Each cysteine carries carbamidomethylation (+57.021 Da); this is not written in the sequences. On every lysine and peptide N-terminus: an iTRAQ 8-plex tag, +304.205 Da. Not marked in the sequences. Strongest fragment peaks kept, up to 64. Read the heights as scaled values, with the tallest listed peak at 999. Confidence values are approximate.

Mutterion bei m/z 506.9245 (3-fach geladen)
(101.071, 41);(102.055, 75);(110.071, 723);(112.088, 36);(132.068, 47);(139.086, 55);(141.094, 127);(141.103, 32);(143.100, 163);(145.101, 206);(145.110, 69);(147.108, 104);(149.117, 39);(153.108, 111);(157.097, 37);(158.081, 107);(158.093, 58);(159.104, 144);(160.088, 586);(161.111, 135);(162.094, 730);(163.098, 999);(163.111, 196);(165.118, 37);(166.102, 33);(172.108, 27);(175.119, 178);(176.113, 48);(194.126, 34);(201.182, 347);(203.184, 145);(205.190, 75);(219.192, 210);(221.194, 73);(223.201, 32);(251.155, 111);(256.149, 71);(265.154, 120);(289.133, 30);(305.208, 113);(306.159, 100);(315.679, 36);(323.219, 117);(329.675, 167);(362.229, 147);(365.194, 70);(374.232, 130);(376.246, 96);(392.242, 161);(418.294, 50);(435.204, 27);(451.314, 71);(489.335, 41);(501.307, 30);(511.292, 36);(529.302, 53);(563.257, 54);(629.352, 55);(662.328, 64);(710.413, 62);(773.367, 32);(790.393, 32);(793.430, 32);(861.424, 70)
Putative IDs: {"SHEAQVQEMR": 0.99}
Monoisotopic mass: 1517.7563 Da; Share of listed intensity explained: 27%; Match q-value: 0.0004; Source protein: Myosin-11 (MYH11, P35749); Residues: 1189-1198; Taxon: Homo sapiens; Neutral mass: 1517.752 Da
Ions assigned:
(101.071, 41) (Q immonium);(102.055, 75) (E immonium);(110.071, 723) (H immonium);(112.088, 36) (R-17 immonium);(132.068, 47) (none);(139.086, 55) (none);(141.094, 127) (none);(141.103, 32) (none);(143.100, 163) (none);(145.101, 206) (none);(145.110, 69) (none);(147.108, 104) (none);(149.117, 39) (none);(153.108, 111) (none);(157.097, 37) (none);(158.081, 107) (none);(158.093, 58) (y1-17);(159.104, 144) (none);(160.088, 586) (none);(161.111, 135) (none);(162.094, 730) (none);(163.098, 999) (none);(163.111, 196) (none);(165.118, 37) (none);(166.102, 33) (none);(172.108, 27) (none);(175.119, 178) (y1);(176.113, 48) (none);(194.126, 34) (none);(201.182, 347) (none);(203.184, 145) (none);(205.190, 75) (none);(219.192, 210) (none);(221.194, 73) (none);(223.201, 32) (none);(251.155, 111) (none);(256.149, 71) (b2-18^2);(265.154, 120) (b2^2);(289.133, 30) (y2-17);(305.208, 113) (none);(306.159, 100) (y2);(315.679, 36) (none);(323.219, 117) (none);(329.675, 167) (b3^2);(362.229, 147) (none);(365.194, 70) (b4^2);(374.232, 130) (none);(376.246, 96) (none);(392.242, 161) (b1);(418.294, 50) (none);(435.204, 27) (y3);(451.314, 71) (none);(489.335, 41) (none);(501.307, 30) (a2);(511.292, 36) (b2-18);(529.302, 53) (b2);(563.257, 54) (y4);(629.352, 55) (none);(662.328, 64) (y5);(710.413, 62) (none);(773.367, 32) (y6-17);(790.393, 32) (y6);(793.430, 32) (none);(861.424, 70) (y7)

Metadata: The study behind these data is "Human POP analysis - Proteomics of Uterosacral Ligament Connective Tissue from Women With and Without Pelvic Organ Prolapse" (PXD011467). Organism(s): Homo sapiens. The sample: material: uterosacral ligament connective tissue. The peptides result from digestion with trypsin. Instrument = Q Exactive.